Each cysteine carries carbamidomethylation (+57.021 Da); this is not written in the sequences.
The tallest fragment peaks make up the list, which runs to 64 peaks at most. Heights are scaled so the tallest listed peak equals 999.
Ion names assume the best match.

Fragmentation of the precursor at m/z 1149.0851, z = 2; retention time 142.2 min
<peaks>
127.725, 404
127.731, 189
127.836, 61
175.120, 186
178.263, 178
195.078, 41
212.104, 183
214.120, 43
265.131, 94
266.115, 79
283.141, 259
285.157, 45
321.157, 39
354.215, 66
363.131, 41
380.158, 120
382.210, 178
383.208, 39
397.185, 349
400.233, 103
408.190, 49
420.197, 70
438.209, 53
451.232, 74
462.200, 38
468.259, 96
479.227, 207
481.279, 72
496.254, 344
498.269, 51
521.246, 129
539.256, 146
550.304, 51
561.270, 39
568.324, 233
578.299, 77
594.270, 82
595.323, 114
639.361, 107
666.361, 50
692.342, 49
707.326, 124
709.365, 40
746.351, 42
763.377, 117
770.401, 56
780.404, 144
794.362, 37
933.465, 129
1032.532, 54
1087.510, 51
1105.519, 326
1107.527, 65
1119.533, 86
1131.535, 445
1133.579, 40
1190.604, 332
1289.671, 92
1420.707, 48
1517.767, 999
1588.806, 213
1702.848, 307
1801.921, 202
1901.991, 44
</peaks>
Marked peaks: 175.120 (y1), 400.233 (y4), 568.324 (y6), 639.361 (y7), 770.401 (y8), 933.465 (y9), 1032.532 (y10), 1133.579 (y11), 1190.604 (y12), 1289.671 (y13), 1420.707 (y14), 1517.767 (y15), 1588.806 (y16), 1702.848 (y17), 1801.921 (y18), 212.104 (b2), 283.141 (b3), 397.185 (b4), 496.254 (b5), 595.323 (b6), 709.365 (b7), 780.404 (b8), 383.208 (y4-NH3), 195.078 (b2-NH3), 265.131 (b3-H2O), 266.115 (b3-NH3), 380.158 (b4-NH3), 479.227 (b5-NH3), 578.299 (b6-NH3), 692.342 (b7-NH3), 763.377 (b8-NH3), 468.259 (a5), 214.120 (int. NV), 285.157 (int. ANV), 382.210 (int. PANV), 481.279 (int. PANVV)
Suggested sequence: NPANVVNAPMVGTVYMAPAPGAR
Chance of being right: 0.99
Mods: none
Elemental formula: C100H161N29O29S2
Calculated mass: 2296.1456 Da
Mass error: +4.4 ppm
Cleavages seen: 18 of 22
Organism: Rhizobium etli
Residues whose order the peaks leave open: N1-P2, P18-A19, P20-A22

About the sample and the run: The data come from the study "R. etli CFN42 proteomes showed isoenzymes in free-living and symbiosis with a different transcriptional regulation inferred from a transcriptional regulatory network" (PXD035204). The sample material stems from Rhizobium etli CFN 42. Sample conditions: strain: CFN42; material: bacteroids from root nodules; setting: symbiosis with Phaseolus vulgaris; time: 18 days post-inoculation. Peptides were generated by digestion with trypsin. For these measurements the instrument was LTQ and fragmentation was done by HCD.